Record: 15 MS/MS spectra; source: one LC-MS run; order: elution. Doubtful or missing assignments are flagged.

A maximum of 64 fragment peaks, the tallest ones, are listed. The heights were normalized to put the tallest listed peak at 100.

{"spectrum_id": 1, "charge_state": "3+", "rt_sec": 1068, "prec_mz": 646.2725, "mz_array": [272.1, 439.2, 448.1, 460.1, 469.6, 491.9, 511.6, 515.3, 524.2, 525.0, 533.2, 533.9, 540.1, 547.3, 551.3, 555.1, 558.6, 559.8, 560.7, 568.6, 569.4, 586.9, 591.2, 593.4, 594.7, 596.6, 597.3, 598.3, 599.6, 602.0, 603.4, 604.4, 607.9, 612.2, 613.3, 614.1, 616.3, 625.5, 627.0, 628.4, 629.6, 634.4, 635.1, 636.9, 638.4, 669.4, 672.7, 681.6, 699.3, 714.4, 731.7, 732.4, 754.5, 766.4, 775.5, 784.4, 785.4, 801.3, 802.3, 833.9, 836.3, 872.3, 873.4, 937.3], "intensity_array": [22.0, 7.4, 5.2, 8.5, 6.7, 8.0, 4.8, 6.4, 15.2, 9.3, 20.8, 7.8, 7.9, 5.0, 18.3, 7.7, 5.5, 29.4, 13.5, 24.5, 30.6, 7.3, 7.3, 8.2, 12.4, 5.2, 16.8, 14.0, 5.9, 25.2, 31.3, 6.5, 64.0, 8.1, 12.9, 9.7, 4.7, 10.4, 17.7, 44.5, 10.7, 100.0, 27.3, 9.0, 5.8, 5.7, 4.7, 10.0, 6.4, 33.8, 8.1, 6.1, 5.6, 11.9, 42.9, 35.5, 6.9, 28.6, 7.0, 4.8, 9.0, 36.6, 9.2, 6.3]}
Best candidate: (-17.03)-QAHKDSGETQASSSTS(+79.97)PR
Conf.: 90%
Other candidates: nothing close
Matched peaks: 872.3 is y8, 784.4 is b16-H3PO4++, 714.4 is y6, 603.4 is b12-H2O++ or y17-H2O+++, 559.8 is b11-H2O++, 801.3 is y7, 568.6 is b11++, 272.1 is y2, 533.2 is b10++, 551.3 is y10++, 627.0 is y5, 524.2 is b10-H2O++, 873.4 is y8 13C, 836.3 is b8, 460.1 is b9-H2O++, 612.2 is b12++, 439.2 is y3, 802.3 is y7 13C, 699.3 is b14++, 937.3 is b9, 448.1 is b4, 616.3 is y6-H3PO4

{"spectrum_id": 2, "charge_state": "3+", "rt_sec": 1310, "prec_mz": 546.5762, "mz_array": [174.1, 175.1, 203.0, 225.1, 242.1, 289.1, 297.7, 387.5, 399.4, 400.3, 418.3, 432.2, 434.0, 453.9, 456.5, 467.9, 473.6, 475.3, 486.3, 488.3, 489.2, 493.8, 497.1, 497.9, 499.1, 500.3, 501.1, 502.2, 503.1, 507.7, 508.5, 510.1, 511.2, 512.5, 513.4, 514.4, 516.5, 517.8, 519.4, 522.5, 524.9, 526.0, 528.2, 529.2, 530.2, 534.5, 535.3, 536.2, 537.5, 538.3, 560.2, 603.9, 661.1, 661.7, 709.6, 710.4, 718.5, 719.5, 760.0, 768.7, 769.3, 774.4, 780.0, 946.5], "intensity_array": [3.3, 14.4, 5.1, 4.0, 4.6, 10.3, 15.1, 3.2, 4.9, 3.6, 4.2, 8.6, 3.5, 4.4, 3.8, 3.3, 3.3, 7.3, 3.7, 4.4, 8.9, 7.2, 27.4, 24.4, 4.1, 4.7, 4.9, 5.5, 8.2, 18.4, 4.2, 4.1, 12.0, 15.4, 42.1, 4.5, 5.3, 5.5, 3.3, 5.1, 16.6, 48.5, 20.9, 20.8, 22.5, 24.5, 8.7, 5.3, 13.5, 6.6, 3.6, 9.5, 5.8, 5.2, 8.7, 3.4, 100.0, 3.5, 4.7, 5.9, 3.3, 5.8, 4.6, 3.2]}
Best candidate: TTNDSAASES(+79.97)PPPKR
Conf.: 80%
Other candidates: TTNDSAAS(+79.97)ESPPPKR (confidence 20%)
The fragments leave the site open.
Matched peaks for the first candidate: 718.5 is y13++, 497.1 is y4, 524.9 is y9++, 297.7 is y7+++ or y5++, 175.1 is y1, 511.2 is y10-H3PO4++, 289.1 is a3, 603.9 is y11++, 489.2 is y8++, 432.2 is b4, 502.2 is b5-NH3, 203.0 is b2, 560.2 is y10++, 946.5 is b10-H3PO4

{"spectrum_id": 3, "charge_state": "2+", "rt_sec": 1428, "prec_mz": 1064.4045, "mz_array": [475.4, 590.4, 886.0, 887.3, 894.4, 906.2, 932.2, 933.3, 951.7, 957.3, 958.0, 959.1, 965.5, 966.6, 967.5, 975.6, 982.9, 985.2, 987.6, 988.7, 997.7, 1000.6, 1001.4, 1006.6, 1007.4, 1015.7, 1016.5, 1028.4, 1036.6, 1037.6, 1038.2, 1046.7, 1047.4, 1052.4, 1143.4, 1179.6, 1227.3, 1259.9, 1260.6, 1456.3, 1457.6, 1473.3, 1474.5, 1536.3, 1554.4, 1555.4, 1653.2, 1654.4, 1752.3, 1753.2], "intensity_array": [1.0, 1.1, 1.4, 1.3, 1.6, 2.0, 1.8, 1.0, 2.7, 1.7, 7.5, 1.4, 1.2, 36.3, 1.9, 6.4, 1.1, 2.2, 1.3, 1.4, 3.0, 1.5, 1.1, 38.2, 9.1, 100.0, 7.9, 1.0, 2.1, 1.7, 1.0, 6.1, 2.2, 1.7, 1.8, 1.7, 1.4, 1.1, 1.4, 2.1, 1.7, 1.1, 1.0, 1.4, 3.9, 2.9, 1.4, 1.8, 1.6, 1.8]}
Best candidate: NS(+79.97)QEDSEDS(+79.97)EEKDVKTK
Conf.: 50%
Other candidates: NSQEDS(+79.97)EDS(+79.97)EEKDVKTK (confidence 30%); NS(+79.97)QEDS(+79.97)EDSEEKDVKTK (confidence 5%)
The fragments leave the site open.
Matched peaks for the first candidate: 1015.7 is parent-H3PO4++, 985.2 is b8, 887.3 is b8-H3PO4

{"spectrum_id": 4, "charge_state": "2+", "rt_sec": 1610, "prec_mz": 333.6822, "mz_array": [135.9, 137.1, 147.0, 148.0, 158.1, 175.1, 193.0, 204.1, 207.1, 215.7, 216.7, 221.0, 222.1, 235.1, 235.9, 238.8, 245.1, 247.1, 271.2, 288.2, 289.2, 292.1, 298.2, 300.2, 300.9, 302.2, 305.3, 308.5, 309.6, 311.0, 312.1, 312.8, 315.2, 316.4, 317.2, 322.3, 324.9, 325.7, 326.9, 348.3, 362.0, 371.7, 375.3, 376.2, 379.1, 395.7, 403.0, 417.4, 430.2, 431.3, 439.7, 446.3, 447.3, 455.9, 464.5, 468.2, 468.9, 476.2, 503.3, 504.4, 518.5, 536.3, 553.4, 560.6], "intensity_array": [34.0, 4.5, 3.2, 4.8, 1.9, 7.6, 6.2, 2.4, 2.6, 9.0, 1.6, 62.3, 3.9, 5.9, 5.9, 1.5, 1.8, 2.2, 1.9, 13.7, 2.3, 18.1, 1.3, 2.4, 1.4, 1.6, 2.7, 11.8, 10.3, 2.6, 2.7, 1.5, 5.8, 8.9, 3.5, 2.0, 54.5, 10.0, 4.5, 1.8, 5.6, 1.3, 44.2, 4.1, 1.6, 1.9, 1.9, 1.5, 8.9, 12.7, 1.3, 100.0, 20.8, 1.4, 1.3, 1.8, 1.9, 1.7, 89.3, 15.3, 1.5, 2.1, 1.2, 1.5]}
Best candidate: not identified

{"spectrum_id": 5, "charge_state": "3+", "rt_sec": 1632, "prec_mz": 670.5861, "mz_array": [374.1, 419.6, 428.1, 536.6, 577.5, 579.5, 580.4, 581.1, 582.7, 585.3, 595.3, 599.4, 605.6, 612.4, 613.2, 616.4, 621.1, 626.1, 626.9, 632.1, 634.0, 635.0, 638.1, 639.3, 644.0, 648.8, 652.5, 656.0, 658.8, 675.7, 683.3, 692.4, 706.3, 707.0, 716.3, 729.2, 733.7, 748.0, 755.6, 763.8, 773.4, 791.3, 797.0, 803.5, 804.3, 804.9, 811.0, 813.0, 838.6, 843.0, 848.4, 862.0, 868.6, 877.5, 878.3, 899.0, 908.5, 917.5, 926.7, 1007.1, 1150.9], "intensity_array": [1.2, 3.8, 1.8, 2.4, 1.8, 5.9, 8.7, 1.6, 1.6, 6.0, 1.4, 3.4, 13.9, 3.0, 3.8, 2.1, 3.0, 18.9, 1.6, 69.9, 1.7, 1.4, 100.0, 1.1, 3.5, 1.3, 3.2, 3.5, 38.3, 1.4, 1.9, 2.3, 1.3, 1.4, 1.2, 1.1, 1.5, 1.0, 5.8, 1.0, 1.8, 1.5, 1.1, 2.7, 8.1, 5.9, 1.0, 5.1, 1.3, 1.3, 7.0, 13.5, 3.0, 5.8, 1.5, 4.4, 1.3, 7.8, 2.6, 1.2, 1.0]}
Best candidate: GTEDGS(+79.97)GS(+79.97)PHSPPHLC(+57.02)SK
Conf.: 60%
Other candidates: GTEDGSGS(+79.97)PHS(+79.97)PPHLC(+57.02)SK (confidence 10%); GTEDGS(+79.97)GSPHS(+79.97)PPHLC(+57.02)SK (confidence 10%)
The fragments leave the site open.
Matched peaks for the first candidate: 638.1 is parent-H3PO4+++, 626.1 is b12-H2O++, 862.0 is y15++, 580.4 is y10++, 804.3 is y14++, 917.5 is y16-H2O++, 877.5 is y16-H3PO4++, 755.6 is y14-H3PO4++, 813.0 is y15-H3PO4++, 692.4 is y12++

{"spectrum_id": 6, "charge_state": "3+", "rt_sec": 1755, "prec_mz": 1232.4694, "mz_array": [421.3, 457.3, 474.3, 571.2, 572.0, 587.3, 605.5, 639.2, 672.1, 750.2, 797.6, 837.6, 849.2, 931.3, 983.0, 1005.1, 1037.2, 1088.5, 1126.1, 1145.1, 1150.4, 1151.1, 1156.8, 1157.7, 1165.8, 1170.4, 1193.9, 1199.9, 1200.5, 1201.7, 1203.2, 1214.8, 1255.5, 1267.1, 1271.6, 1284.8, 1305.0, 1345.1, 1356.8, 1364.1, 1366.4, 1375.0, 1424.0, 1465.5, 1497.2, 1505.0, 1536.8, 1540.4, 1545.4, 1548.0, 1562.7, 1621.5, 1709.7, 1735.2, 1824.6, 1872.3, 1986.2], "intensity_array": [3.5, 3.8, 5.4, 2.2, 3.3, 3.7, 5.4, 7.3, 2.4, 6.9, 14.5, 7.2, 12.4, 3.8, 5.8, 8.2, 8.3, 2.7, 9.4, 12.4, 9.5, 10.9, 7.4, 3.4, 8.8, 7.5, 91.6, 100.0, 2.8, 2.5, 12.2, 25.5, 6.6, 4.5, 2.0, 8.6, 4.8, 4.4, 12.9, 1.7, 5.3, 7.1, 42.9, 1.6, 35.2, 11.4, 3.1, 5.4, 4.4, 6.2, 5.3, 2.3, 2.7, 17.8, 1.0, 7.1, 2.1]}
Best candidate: VSSTDDEDTC(+57.02)QAGC(+57.02)TEDDETSHS(+79.97)DRDIDNNVK
Conf.: 60%
Other candidates: VSSTDDEDTC(+57.02)QAGC(+57.02)TEDDETS(+79.97)HSDRDIDNNVK (confidence 20%); VSSTDDEDTC(+57.02)QAGC(+57.02)TEDDET(+79.97)SHSDRDIDNNVK (confidence 5%)
The fragments leave the site open.
Matched peaks for the first candidate: 1199.9 is parent-H3PO4+++, 1193.9 is y20++, 1424.0 is y24++, 1497.2 is y26-H3PO4++ or b26++, 849.2 is b8, 1505.0 is b27-H3PO4++, 1151.1 is b30+++ or b31-H3PO4+++, 1165.8 is y19++, 1284.8 is y22-H2O++, 1375.0 is y24-H3PO4++, 474.3 is y4, 1366.4 is b13, 457.3 is y4-NH3, 587.3 is b6-H2O, 1088.5 is y9, 1709.7 is y14, 571.2 is y5-H2O

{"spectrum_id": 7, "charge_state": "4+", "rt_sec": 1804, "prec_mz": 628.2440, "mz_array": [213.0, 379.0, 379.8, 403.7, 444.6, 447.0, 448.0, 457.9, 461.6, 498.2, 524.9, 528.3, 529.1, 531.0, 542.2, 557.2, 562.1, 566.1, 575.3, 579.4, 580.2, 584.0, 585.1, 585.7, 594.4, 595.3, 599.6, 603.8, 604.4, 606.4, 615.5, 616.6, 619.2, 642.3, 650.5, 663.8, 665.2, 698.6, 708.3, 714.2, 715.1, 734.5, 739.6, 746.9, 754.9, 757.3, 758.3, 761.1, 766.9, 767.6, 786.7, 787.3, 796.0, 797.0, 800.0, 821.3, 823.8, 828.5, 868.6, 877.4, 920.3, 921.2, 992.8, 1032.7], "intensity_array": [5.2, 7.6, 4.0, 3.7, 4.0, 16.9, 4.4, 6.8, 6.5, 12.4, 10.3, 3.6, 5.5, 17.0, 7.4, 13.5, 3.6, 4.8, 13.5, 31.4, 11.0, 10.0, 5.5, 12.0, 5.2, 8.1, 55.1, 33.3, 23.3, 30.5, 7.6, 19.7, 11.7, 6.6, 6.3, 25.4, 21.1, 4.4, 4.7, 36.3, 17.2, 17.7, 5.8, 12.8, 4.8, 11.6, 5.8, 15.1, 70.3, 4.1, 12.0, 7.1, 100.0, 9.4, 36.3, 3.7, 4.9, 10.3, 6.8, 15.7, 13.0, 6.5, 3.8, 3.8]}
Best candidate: IVKGEDDYYTDGEES(+79.97)S(+79.97)DDGKK
Conf.: 90%
Other candidates: nothing close
Matched peaks: 796.0 is y13++, 766.9 is y19+++, 714.2 is y12++, 800.0 is y20+++, 603.8 is parent-H3PO4++++, 606.4 is y10++, 663.8 is y11++, 665.2 is y12-H3PO4++, 734.5 is b13-H2O++, 531.0 is y13+++, 877.4 is y14++, 557.2 is y10-H3PO4++, 920.3 is b8, 746.9 is y13-H3PO4++, 757.3 is b7, 828.5 is y14-H3PO4++, 584.0 is b10-H2O++, 642.3 is b6, 921.2 is b8 13C, 650.5 is b11++, 758.3 is b7 13C, 213.0 is b2

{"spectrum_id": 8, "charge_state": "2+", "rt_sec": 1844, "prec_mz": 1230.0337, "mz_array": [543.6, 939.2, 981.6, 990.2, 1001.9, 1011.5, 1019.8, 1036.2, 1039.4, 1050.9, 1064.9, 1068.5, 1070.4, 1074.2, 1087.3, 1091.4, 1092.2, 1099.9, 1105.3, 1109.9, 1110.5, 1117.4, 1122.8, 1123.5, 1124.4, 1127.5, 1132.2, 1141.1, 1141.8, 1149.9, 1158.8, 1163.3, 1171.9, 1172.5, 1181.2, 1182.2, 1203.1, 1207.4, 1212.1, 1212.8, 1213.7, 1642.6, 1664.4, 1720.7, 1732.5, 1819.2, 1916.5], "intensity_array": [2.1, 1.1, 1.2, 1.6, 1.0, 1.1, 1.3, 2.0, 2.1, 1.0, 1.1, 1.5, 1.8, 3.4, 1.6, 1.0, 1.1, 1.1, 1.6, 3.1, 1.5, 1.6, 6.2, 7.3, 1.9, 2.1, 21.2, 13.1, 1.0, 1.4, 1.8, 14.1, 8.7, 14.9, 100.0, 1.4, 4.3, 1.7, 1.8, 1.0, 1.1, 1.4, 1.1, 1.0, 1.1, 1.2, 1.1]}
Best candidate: KSS(+79.97)PKEEVASEPEEAAS(+79.97)PTTPK
Conf.: 65%
Other candidates: KS(+79.97)SPKEEVASEPEEAAS(+79.97)PTTPK (confidence 10%); KSSPKEEVAS(+79.97)EPEEAAS(+79.97)PTTPK (confidence 5%)
The fragments leave the site open.
Matched peaks for the first candidate: 1181.2 is parent-H3PO4++, 1123.5 is b10, 1122.8 is y20++, 543.6 is y5, 1039.4 is y19++, 1036.2 is b9, 1124.4 is b10 13C

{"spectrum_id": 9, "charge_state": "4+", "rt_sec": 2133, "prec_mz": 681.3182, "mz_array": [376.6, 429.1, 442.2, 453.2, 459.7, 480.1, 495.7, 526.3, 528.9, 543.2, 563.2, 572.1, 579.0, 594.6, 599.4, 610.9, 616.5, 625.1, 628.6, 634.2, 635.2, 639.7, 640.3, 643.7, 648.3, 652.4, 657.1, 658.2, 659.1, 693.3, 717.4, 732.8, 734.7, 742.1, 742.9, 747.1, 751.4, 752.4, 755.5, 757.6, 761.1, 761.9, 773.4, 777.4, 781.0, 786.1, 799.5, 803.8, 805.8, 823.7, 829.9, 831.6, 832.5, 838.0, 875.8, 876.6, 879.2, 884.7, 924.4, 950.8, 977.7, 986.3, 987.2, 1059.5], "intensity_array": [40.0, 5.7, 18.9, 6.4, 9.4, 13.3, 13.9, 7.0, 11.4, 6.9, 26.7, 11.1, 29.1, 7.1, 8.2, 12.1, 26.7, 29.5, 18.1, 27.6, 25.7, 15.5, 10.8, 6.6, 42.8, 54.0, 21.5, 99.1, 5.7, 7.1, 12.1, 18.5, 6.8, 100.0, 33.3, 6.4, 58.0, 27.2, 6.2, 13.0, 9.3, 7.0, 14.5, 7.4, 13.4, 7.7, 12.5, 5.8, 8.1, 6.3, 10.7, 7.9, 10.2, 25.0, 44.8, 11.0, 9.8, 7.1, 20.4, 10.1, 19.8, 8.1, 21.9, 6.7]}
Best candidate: PNDDTFGKPST(+79.97)PTEVPHAPGAPPQGK
Conf.: 80%
Other candidates: PNDDTFGKPS(+79.97)TPTEVPHAPGAPPQGK (confidence 15%)
The fragments leave the site open.
Matched peaks for the first candidate: 742.1 is y15++, 658.2 is b18+++, 751.4 is y8, 875.8 is y17++ or y25+++, 376.6 is y8++, 752.4 is y8 13C, 838.0 is y24+++, 657.1 is parent-H3PO4++++, 924.4 is y18++, 977.7 is b18-H2O++, 442.2 is b4, 528.9 is y11++, 572.1 is b11-H3PO4++, 832.5 is y16++, 950.8 is b17++, 986.3 is b19-H3PO4++ or b18++, 693.3 is y14++, 526.3 is y5, 543.2 is b5, 1059.5 is b10

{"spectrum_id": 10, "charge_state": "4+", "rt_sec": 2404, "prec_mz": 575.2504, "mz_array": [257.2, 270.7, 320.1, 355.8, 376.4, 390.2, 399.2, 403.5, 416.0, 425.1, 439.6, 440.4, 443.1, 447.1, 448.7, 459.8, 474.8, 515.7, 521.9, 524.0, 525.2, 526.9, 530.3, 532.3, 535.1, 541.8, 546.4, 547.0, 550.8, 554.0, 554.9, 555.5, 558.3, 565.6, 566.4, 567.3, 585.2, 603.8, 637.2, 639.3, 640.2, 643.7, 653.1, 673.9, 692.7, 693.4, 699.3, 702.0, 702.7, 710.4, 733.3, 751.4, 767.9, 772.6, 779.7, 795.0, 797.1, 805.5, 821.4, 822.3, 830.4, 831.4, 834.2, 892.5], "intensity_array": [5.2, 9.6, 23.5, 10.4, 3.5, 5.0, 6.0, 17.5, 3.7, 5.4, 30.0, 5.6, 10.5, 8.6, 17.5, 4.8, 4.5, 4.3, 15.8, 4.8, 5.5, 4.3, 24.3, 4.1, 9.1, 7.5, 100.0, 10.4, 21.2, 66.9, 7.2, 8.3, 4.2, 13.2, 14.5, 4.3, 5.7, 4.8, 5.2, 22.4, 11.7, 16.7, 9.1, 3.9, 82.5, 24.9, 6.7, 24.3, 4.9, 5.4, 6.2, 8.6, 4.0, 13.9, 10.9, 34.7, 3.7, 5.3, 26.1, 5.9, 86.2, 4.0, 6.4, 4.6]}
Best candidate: HAFSPVASVESAS(+79.97)GETLHS(+79.97)PK
Conf.: 55%
Other candidates: HAFSPVASVES(+79.97)ASGETLHS(+79.97)PK (confidence 30%); HAFSPVASVESASGET(+79.97)LHS(+79.97)PK (confidence 10%)
The fragments leave the site open.
Matched peaks for the first candidate: 830.4 is y15++, 692.7 is y12-H2O++, 554.0 is y15+++, 795.0 is y14++, 821.4 is y15-H2O++, 530.3 is y14+++ or y4-H2O, 702.0 is y12++, 320.1 is b6++, 639.3 is b6, 550.8 is parent-H3PO4++++, 448.7 is b9++, 640.2 is b6 13C, 443.1 is b4, 355.8 is b7++, 270.7 is b5++, 751.4 is y13++, 710.4 is b7, 637.2 is y11++

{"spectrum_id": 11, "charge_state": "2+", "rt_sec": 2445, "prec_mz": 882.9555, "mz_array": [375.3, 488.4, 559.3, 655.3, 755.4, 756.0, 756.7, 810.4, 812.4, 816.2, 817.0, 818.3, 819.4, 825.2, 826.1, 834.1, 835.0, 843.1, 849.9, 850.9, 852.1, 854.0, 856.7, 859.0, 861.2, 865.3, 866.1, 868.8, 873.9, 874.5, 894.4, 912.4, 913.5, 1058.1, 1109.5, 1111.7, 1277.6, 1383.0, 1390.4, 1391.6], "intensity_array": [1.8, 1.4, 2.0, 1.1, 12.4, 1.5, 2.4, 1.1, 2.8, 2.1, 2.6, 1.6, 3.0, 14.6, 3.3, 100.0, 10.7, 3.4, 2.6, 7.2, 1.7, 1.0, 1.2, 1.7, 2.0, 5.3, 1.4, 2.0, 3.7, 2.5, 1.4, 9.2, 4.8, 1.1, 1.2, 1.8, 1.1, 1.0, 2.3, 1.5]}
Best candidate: RQGLAETSS(+79.97)PVAISLR
Conf.: 90%
Other candidates: RQGLAETS(+79.97)SPVAISLR (confidence 5%)
The fragments leave the site open.
Matched peaks for the first candidate: 834.1 is parent-H3PO4++, 825.2 is b8-H2O, 755.4 is y7, 912.4 is b9-H3PO4, 913.5 is b9-H3PO4 13C, 873.9 is parent-H2O++, 826.1 is b8-H2O 13C, 1390.4 is b13, 1391.6 is b13 13C

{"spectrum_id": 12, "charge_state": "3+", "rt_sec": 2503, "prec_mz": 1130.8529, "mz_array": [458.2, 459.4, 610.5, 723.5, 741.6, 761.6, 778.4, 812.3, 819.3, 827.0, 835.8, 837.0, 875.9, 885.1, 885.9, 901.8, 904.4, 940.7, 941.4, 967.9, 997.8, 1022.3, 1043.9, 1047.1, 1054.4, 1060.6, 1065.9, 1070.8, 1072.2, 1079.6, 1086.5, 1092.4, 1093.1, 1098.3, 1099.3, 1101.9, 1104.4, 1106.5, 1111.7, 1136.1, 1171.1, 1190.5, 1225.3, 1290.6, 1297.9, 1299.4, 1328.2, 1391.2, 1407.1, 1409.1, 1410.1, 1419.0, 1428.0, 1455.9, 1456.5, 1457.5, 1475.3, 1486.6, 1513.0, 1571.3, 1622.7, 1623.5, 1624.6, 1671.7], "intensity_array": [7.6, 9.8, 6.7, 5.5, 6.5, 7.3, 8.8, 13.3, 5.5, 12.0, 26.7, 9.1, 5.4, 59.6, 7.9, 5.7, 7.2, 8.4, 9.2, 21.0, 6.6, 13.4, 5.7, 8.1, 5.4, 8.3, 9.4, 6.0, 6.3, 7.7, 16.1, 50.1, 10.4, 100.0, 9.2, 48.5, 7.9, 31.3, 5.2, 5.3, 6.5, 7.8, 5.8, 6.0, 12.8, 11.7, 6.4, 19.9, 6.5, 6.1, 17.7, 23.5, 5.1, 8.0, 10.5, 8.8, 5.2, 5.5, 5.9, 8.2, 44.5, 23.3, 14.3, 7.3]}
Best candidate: LHDDEAMETEKPLLPSQPAVS(+79.97)PQAST(+79.97)PVSR
Conf.: 55%
Other candidates: LHDDEAMETEKPLLPSQPAVS(+79.97)PQAS(+79.97)TPVSR (confidence 30%); LHDDEAMETEKPLLPSQPAVS(+79.97)PQASTPVS(+79.97)R (confidence 10%)
The fragments leave the site open.
Matched peaks for the first candidate: 1098.3 is parent-H3PO4+++, 885.1 is y16++, 1092.4 is b20-H2O++, 1101.9 is b20++, 1622.7 is b14, 835.8 is y16-H3PO4++, 1623.5 is b14 13C, 967.9 is b17++, 1391.2 is y25++, 1022.3 is y9, 812.3 is b7, 1297.9 is b23++, 1299.4 is b11, 1456.5 is y13, 941.4 is y17++ or b8, 1457.5 is y13 13C, 1060.6 is y29-H3PO4+++, 1455.9 is y26++, 1190.5 is y11-H3PO4, 458.2 is y4, 1671.7 is y15, 1513.0 is y27++, 1486.6 is y14-H3PO4, 875.9 is y16-H2O++, 1136.1 is b21-H3PO4++

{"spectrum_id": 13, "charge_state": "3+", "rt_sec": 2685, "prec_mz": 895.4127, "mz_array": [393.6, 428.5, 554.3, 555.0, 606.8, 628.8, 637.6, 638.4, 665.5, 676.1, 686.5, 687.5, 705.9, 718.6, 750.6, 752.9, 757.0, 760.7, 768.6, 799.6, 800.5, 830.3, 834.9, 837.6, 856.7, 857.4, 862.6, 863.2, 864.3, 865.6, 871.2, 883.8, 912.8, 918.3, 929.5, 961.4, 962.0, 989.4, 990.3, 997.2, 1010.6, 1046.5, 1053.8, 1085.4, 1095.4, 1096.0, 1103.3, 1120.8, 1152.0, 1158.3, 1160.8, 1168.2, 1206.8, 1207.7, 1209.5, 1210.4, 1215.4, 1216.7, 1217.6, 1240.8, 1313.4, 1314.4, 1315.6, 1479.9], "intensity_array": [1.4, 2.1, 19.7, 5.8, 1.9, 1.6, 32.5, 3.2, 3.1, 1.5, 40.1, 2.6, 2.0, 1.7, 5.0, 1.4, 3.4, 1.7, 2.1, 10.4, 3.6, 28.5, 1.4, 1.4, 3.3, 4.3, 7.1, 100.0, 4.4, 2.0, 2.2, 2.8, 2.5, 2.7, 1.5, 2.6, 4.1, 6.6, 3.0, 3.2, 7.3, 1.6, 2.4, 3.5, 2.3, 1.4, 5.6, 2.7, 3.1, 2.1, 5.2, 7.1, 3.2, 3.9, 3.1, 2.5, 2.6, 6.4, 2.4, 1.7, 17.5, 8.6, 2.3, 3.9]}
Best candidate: HEDLVAPSAS(+79.97)PEPS(+79.97)PPQPLFRPR
Conf.: 80%
Other candidates: HEDLVAPS(+79.97)ASPEPS(+79.97)PPQPLFRPR (confidence 20%)
The fragments leave the site open.
Matched peaks for the first candidate: 863.2 is parent-H3PO4+++, 686.5 is y11++, 637.6 is y11-H3PO4++, 554.3 is y9++, 1313.4 is b12, 799.6 is y13++, 1314.4 is b12 13C, 989.4 is b10-H3PO4, 1103.3 is y20-H3PO4++, 1160.8 is y21-H3PO4++, 997.2 is y18-H3PO4++, 1209.5 is y21++, 1152.0 is y20++, 990.3 is b10-H3PO4 13C, 918.3 is y15++, 1215.4 is b12-H3PO4, 912.8 is y16-H3PO4++, 1158.3 is b21-H3PO4++

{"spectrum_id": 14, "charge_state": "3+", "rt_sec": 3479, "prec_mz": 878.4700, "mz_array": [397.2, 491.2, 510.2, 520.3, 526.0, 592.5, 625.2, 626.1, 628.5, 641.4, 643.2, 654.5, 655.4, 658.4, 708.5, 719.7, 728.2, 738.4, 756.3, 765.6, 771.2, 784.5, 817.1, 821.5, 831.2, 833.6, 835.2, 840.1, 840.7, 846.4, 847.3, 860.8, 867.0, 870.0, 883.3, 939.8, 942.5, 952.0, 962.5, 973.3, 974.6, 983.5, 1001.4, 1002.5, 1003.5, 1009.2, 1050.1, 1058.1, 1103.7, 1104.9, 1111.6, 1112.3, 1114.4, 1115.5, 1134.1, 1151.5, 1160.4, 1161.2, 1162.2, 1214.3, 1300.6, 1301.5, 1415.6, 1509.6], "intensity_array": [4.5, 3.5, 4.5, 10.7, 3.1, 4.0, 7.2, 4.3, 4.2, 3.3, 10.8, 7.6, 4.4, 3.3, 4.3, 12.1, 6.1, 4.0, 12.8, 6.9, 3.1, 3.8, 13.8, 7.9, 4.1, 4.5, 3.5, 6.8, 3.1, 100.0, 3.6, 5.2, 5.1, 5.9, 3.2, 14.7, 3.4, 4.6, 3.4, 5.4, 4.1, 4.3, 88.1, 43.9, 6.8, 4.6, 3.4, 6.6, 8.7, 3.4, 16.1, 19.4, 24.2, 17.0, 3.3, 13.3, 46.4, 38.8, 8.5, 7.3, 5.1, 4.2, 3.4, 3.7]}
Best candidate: GEKPFVLTPELS(+79.97)PGKLQVLPFEK
Conf.: 85%
Other candidates: GEKPFVLT(+79.97)PELSPGKLQVLPFEK (confidence 15%)
The fragments leave the site open.
Matched peaks for the first candidate: 1001.4 is b18++, 1160.4 is y20++, 1111.6 is y19++, 939.8 is y17-H3PO4++, 1151.5 is y20-H2O++ or y20-NH3++, 719.7 is y13-H3PO4++, 520.3 is y4, 628.5 is y11++, 831.2 is b15++, 738.4 is b13++, 658.4 is b6

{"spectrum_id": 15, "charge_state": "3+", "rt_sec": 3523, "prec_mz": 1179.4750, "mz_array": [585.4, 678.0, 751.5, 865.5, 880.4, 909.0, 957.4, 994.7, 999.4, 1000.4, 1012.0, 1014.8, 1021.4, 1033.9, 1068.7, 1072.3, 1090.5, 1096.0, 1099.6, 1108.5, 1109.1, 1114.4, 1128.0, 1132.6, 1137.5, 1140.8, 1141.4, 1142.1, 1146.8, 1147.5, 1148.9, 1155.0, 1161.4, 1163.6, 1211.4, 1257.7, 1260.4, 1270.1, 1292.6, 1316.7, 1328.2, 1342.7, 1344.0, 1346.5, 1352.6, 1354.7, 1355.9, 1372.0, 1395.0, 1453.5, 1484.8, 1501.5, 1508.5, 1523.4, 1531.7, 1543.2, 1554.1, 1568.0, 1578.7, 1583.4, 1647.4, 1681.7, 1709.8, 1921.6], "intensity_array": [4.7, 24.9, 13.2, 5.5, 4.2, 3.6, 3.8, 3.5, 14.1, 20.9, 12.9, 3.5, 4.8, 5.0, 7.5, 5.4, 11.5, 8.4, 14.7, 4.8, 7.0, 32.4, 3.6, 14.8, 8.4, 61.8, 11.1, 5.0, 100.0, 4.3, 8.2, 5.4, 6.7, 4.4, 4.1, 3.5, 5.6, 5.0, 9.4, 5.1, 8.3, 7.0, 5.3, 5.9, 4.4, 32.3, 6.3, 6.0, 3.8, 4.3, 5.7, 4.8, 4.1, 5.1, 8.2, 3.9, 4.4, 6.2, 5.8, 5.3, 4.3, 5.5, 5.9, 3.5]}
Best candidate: GKGNVETS(+79.97)S(+79.97)EDEDDLADLFPEEPGFEHAWR
Conf.: 55%
Other candidates: GKGNVET(+79.97)SS(+79.97)EDEDDLADLFPEEPGFEHAWR (confidence 25%); GKGNVET(+79.97)S(+79.97)SEDEDDLADLFPEEPGFEHAWR (confidence 20%)
The fragments leave the site open.
Matched peaks for the first candidate: 1146.8 is parent-H3PO4+++, 1140.8 is b20++, 1354.7 is y11, 678.0 is y11++, 999.4 is y8, 751.5 is y12++, 1137.5 is y19++, 1342.7 is y22++, 1346.5 is b24++, 865.5 is y14++, 1681.7 is b29++, 585.4 is b6, 1508.5 is b13, 957.4 is y16++, 1257.7 is y10

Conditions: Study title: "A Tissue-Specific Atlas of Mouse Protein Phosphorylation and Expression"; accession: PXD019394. The sample under study is from Mus musculus. Tissue protein extracts separated by SDS-PAGE (65 µg), gel slices digested in-gel with trypsin; phosphopeptides enriched by SCX fractionation and IMAC; LC-MS/MS on LTQ-Velos-Orbitrap. Experimental condition: run type: fraction series; material: testis; extract: phosphopeptides, SCX-IMAC enrichment; fraction: 10. enzyme=trypsin. Fragmentation by CID. Low-resolution MS/MS; allow 0.5 m/z on fragment masses.